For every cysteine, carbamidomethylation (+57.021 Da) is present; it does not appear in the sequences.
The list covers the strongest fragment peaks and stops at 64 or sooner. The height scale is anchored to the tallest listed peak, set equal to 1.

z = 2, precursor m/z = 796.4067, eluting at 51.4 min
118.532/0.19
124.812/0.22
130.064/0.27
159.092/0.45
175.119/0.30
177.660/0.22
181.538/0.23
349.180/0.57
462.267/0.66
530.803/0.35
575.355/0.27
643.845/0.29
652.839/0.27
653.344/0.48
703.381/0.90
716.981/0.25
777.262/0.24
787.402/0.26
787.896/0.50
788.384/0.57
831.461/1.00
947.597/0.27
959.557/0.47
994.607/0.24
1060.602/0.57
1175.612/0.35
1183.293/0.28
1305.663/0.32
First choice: WTEDTKQQILSSR [99%]
PTMs: none; Elemental formula: C68H110N20O24; Calculated monoisotopic mass: 1590.8002 Da; Precursor error: -0.8 ppm; Cleavages seen: 9 of 12; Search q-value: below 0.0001; Source protein: Nucleotide binding protein (BATR1942_01820, A0ABM5LU66); Residues: 76-88; Organism: Bacillus atrophaeus; Observed mass: 1590.799 Da; Stretches of unproven order: W1-T2
Peak annotations:
* 159.092 = immonium W
* 175.119 = y1
* 349.180 = y3
* 462.267 = y4
* 530.803 = y9(2+)
* 575.355 = y5
* 643.845 = y11-H2O(2+)
* 652.839 = y11(2+)
* 787.402 = precursor-H2O(2+)
* 787.896 = precursor-NH3(2+)
* 831.461 = y7
* 959.557 = y8
* 1060.602 = y9
* 1175.612 = y10

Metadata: The sample comes from Bacillus atrophaeus ATCC 9372. Sample details: strain: ATCC 9372; material: spores; extract: SDS-PAGE single band, trypsin digest. Digested with trypsin. Spectrometer: Q Exactive HF.